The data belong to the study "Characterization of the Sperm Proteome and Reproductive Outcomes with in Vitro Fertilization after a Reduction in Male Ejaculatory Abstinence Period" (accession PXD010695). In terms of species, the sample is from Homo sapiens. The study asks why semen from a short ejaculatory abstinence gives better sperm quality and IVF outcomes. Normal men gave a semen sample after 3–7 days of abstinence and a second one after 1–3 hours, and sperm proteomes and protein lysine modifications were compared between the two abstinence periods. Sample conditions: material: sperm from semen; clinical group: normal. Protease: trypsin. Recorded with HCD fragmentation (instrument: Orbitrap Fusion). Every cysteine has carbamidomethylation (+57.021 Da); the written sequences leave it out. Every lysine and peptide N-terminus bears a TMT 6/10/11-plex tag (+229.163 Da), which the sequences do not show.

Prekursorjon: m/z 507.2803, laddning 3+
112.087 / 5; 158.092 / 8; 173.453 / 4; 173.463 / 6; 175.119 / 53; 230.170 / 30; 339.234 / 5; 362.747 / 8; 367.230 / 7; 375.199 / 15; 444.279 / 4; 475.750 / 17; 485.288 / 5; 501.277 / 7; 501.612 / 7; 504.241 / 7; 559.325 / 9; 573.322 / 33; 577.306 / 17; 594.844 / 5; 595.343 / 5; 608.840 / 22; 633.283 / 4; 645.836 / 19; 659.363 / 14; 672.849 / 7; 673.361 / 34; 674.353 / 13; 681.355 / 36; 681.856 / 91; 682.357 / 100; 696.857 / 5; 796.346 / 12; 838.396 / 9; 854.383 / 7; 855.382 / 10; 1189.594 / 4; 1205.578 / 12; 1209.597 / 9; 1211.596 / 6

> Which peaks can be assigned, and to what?
175.12 (y1), 375.20 (y3), 504.24 (y4), 633.28 (y5), 796.35 (y6), 577.31 (y7^2), 367.23 (b1), 362.75 (b2^2), 444.28 (b3^2), 573.32 (b5^2), 608.84 (b6^2), 673.36 (b7^2), 158.09 (y1-17), 339.23 (a1), 501.28 (precursor-18^3), 112.09 (imm R-17), 230.17 (intact tag), 501.61 (precursor-18^3 13C)

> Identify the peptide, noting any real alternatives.
HKYEEAER [99%]

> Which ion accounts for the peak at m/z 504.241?
The peak at m/z 504.241 is the ion y4, which here means the last 4 residues (EAER), charge 1+.

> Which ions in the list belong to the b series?
b1, b2, b3, b5, b6 and b7.

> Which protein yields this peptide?
Isoform 2 of Elongation factor 1-delta (EEF1D, P29692-2), residues 18 to 25.

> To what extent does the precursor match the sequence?
Compared with the calculated m/z (507.2805), the error amounts to -0.4 ppm.